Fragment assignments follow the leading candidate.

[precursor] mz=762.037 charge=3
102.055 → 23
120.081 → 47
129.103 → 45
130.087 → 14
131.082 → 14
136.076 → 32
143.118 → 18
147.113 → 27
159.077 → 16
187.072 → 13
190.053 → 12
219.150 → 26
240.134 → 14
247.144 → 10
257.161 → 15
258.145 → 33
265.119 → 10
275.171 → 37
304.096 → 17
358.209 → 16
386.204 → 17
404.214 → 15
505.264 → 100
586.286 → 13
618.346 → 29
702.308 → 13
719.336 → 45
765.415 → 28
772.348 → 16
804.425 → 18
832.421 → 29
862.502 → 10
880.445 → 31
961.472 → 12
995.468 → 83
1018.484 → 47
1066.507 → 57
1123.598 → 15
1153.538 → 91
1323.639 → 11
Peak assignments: 147.113 is y1 +K, 275.171 is y2 +Q, 404.214 is y3 +E, 505.264 is y4 +T, 618.346 is y5 +I, 765.415 is y6 +F, 880.445 is y7 +D, 995.468 is y8 +D, 1066.507 is y9 +A, 1153.538 is y10 +S, 1323.639 is y12 +GL, 247.144 is b2 +VF, 719.336 is b6, 832.421 is b7 +I, 961.472 is b8 +E, 1018.484 is b9 +G, 129.103 is y1-H2O, 130.087 is y1-NH3, 257.161 is y2-H2O, 258.145 is y2-NH3, 386.204 is y3-H2O, 358.209 is b3-NH3, 702.308 is b6-NH3, 219.150 is a2, 804.425 is a7, 131.082 is internal SA-CO, 159.077 is internal SA, 187.072 is internal EG, 102.055 is immonium E, 120.081 is immonium F
Ranked matches:
- VFKDDNIEGLSADDFITEQK [very high]
Modified residues: none; Chemical formula: C100H154N24O37; Monoisotopic mass: 2283.0907 Da; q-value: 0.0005; Source protein: Prolyl endopeptidase (Tb10.6k15.2520, Q38AG2); Position in protein: 417-436; Protein's organism: Trypanosoma brucei; Precursor neutral mass: 2283.089 Da; Order taken from the database: V1-F2, K3-N6

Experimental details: The biological source of the sample is Trypanosoma brucei. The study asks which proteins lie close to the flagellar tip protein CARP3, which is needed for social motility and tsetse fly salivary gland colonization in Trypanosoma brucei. The digesting enzyme was trypsin. Measurements were performed with Q Exactive as the instrument. These are deconvoluted peaks, so an ion of higher charge, the precursor included, can appear at its 1+ m/z.